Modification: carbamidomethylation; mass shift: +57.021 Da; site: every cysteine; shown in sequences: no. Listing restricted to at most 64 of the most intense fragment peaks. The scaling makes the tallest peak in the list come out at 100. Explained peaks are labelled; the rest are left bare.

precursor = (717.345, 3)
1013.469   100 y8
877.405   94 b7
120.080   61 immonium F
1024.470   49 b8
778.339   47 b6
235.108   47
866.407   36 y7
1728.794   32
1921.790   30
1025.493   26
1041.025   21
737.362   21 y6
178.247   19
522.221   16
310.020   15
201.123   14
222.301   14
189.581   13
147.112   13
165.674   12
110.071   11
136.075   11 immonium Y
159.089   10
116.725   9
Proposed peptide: DRYDDLVFLFENEFATR
How sure: good, 90%
Modified residues: none | Chemical formula: C98H140N24O31 | Monoisotopic mass: 2149.0116 Da | Explained intensity: 58% | Cleavages seen: 6 of 16 | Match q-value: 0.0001 | From protein: Peptide chain release factor 3 (prfC, Q99V72) | Organism: Staphylococcus aureus | Measured neutral mass: 2149.013 Da | Order taken from the database: D1-L6, N12-R17

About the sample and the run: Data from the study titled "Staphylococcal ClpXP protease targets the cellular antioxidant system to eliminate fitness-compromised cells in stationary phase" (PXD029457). Species of origin: Staphylococcus aureus. Digestion protease: trypsin. Mass spectrometer used: Orbitrap Fusion Lumos.